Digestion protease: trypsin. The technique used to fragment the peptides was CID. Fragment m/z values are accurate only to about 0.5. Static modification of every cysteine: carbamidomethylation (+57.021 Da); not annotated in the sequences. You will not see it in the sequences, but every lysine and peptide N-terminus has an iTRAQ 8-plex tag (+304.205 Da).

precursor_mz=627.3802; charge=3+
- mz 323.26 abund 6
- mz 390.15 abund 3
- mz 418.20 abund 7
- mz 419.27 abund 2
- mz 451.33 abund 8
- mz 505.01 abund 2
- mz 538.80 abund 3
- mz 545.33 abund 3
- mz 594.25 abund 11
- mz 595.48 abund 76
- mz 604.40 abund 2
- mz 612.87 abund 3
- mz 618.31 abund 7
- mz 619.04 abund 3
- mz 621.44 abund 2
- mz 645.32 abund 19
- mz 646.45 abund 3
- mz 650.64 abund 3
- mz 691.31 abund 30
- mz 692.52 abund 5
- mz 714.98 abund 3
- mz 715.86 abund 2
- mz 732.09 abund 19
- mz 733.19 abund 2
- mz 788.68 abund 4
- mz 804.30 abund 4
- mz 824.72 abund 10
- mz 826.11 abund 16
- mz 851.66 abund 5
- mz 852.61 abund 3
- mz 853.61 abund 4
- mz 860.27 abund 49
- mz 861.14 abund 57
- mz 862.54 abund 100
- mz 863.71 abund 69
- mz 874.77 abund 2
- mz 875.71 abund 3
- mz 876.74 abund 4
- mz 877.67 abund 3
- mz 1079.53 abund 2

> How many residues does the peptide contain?
It contains 12 residues.

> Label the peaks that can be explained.
mz,ion
451.33,y1
645.32,y3
323.26,y3^2+
538.80,y7^2+
595.48,y8^2+
732.09,y11^2+
418.20,b1
691.31,b4
804.30,b5
1079.53,b8
618.31,b9^2+
390.15,a1
419.27,b1 iso1
646.45,y3 iso1

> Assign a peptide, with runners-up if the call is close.
IGTDIFGARPPK 99%

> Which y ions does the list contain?
y1, y3, y7, y8 and y11.

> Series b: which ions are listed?
b1, b4, b5, b8 and b9.

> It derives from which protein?
Pyridoxal phosphate homeostasis protein (YBL036C, P38197), residues 240 to 251.

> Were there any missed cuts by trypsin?
It has none.